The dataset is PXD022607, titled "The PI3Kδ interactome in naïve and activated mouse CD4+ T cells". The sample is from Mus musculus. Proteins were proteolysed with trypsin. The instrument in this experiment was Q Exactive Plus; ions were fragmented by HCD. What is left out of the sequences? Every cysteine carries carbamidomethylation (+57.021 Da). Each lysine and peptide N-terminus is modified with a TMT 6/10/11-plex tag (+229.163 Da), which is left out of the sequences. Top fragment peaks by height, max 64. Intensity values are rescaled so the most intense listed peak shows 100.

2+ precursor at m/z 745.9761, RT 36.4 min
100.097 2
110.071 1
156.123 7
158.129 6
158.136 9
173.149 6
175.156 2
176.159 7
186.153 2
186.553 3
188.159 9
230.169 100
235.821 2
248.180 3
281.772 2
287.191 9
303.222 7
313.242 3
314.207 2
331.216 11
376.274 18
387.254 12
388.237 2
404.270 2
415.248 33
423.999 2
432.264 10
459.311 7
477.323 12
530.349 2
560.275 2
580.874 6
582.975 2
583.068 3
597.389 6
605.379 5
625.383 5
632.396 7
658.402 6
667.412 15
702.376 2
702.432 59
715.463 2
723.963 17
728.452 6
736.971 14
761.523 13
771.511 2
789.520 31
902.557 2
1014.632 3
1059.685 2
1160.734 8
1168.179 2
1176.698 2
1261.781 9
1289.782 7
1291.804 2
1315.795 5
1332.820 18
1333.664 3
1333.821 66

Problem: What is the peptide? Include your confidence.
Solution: TTKPQTK (99%)

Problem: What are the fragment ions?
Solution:
376.274: y1 +K
477.323: y2 +T
605.379: y3 +Q
702.432: y4 +P
1059.685: y5 +K
530.349: y5²⁺
1160.734: y6 +T
580.874: y6²⁺
331.216: b1 +T
432.264: b2 +T
789.520: b3 +K
1014.632: b5 +PQ
459.311: y2-H2O
771.511: b3-H2O
303.222: a1
404.270: a2
761.523: a3
736.971: precursor-H2O²⁺
230.169: tag ion

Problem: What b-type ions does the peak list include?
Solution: b1, b2, b3 and b5.

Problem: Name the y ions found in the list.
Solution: y1, y2, y3, y4, y5 and y6.

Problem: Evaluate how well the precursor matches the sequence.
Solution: From the calculated m/z, 745.9791, an error of -4.0 ppm follows.